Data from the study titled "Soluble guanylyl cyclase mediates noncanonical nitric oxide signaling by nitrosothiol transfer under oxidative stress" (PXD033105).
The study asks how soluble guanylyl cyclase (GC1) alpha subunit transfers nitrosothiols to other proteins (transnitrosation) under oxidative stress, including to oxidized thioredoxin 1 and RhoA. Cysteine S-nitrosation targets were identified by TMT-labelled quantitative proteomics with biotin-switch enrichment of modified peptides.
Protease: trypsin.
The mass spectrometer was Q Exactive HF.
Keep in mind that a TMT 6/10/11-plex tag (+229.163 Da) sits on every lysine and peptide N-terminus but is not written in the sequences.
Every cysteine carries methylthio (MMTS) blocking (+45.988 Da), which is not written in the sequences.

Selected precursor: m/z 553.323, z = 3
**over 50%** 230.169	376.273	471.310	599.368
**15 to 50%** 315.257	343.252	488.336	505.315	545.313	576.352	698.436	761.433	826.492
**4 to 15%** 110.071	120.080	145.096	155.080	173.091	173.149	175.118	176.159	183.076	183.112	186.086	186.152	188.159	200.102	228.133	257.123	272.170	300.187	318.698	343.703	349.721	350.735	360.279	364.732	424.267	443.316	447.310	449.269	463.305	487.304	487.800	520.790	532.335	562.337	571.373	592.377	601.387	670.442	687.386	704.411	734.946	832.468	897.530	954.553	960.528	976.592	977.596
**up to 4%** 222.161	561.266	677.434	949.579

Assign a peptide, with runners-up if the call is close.
* LQQVQAGQAEK, 0.99

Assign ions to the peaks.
{"186.086": "internal-GQ", "200.102": "internal-QA", "228.133": "internal-QV", "230.169": "intact tag", "257.123": "internal-QQ", "315.257": "a1", "343.252": "b1", "343.703": "y4-H2O(2+)", "376.273": "y1", "443.316": "a2", "471.310": "b2", "487.304": "y2-H2O", "505.315": "y2", "571.373": "a3", "576.352": "y3", "599.368": "b3", "670.442": "a4", "687.386": "y4-NH3", "698.436": "b4", "704.411": "y4", "761.433": "y5", "826.492": "b5", "832.468": "y6", "897.530": "b6", "954.553": "b7", "960.528": "y7"}

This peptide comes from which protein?
Phenylalanine--tRNA ligase alpha subunit (Farsa, Q505J8, Rattus norvegicus), residues 140 to 150; the same sequence is also encoded elsewhere (other genes: 1).

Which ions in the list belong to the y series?
y1, y2, y3, y4, y5, y6 and y7.

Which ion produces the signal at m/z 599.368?
At m/z 599.368 the ion is b3, which denotes the first 3 residues (LQQ), charge 1+.